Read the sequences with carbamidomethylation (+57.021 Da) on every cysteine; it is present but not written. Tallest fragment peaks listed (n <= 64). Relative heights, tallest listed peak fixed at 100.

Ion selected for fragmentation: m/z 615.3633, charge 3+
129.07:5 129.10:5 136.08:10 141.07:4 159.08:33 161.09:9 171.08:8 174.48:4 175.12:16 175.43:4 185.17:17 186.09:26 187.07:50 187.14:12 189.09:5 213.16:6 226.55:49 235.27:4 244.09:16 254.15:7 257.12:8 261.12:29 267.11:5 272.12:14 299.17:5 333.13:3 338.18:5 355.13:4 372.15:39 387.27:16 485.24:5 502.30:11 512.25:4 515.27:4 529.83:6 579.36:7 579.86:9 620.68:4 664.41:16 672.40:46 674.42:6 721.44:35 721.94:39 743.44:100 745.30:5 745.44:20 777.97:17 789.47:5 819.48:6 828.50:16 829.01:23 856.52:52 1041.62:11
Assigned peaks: y13++ M+1 = 721.94 | y13++ = 721.44 | y15++ M+1 = 829.01 | y14++ = 777.97 | y12++ = 664.41 | y15++ = 828.50 | y1 = 175.12 | b3-H2O = 272.12 | y9-NH3 = 1041.62 | immonium Y = 136.08 | a2 = 161.09 | y10++ M+1 = 579.86 | b2-H2O = 171.08 | y10++ = 579.36 | y9++ = 529.83 | y15-H2O++ = 819.48 | b2 = 189.09 | y7 = 789.47
Possible peptides:
- STTLNGIVIRPALLYGR (0.99)
Modified residues: none
Matched intensity: 29%
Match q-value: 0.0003
Order not fixed by the main ion series: S1-T2, G6-I7, I9-R10, P11-G16

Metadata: Sample species: Fomitopsis pinicola. Digestion enzyme: trypsin. Spectra from Orbitrap Exploris 480.